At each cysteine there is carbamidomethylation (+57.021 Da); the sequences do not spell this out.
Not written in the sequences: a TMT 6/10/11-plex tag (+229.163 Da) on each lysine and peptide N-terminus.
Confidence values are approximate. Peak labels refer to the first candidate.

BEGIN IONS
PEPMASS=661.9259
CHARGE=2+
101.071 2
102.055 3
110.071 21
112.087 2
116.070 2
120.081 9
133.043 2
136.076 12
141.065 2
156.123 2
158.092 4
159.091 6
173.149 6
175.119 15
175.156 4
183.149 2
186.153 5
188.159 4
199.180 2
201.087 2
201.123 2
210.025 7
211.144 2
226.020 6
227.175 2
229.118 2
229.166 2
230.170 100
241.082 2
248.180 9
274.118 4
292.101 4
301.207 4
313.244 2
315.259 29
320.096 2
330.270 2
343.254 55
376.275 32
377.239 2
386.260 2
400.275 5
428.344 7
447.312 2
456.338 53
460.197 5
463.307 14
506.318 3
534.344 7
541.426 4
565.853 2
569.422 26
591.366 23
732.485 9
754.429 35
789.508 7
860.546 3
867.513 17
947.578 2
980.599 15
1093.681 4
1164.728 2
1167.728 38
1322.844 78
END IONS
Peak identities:
ion	m/z
Q immonium	101.071
Y immonium	136.076
internal LL-CO	199.180
internal LL	227.175
intact tag	230.170
a1	315.259
b1	343.254
y1	376.275
a2	428.344
b2	456.338
a3	541.426
b3	569.422
y3	591.366
b4	732.485
y4	754.429
y5	867.513
b6	947.578
y6	980.599
parent	1322.844
Ranked matches:
1. LLLYSQK - medium, 65%
2. LLLYQSK - very low, 25%

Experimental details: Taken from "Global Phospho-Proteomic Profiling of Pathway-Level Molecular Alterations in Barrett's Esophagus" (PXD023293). The sample comes from Homo sapiens. Sample conditions: material: esophageal biopsy; multiplexed: Barrett's esophagus, paired adjacent normal and non-Barrett's control biopsies. Peptides were produced with trypsin as the protease. Mass spectrometer: Q Exactive HF-X. The peak lists were processed by MaxQuant, which moves fragments of known charge to their 1+ m/z.